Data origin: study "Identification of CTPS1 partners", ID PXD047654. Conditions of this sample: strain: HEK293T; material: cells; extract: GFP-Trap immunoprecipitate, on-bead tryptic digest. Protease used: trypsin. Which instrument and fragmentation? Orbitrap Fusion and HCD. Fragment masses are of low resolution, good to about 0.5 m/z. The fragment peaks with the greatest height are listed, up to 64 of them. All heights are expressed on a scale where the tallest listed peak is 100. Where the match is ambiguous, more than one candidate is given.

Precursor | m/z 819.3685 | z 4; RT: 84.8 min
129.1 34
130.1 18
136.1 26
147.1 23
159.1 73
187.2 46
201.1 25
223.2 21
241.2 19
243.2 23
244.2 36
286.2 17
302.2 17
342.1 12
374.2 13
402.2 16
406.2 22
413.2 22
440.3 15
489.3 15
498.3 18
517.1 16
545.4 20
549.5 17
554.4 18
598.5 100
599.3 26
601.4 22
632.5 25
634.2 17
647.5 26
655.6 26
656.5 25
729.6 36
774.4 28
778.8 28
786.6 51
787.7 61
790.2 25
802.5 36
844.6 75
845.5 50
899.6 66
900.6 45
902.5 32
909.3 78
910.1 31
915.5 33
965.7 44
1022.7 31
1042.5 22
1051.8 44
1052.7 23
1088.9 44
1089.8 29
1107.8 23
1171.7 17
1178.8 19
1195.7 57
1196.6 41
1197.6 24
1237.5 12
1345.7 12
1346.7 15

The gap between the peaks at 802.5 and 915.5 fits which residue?
Delta = 113.0; match: leucine or isoleucine (L/I) (residue mass 113.1).

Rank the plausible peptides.
VTGNEMLGLEEGDLEDDFDPAQHDQLMQK
Reliability: 99%

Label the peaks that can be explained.
y1-18 = 129.1, y1 = 147.1, b2 = 201.1, y3 = 406.2, y10^2+ = 598.5, b6 = 632.5, y5 = 647.5, y12^2+ or b14^2+ = 729.6, a8 = 774.4, y20^3+ = 787.7, b8 = 802.5, y14^2+ = 844.6, y7 = 899.6, y7 isotope = 900.6, y15^2+ or b17^2+ = 909.3, b9 = 915.5, y16^2+ = 965.7, y17^2+ = 1022.7, y18-18^2+ = 1042.5, y18^2+ = 1051.8, b20^2+ = 1088.9, y20-18^2+ = 1171.7, y10 = 1195.7, y10 isotope = 1196.6, y21^2+ = 1237.5, b13 = 1345.7

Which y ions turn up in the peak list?
y1, y3, y5, y7, y10, y14, y16, y17, y18, y20 and y21.

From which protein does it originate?
Protein KRI1 homolog (KRI1, Q8N9T8), residues 371 to 399.

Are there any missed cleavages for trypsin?
None were missed.

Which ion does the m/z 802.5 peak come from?
The ion at m/z 802.5 is b8, corresponding to the first 8 residues (VTGNEMLG), charge 1+.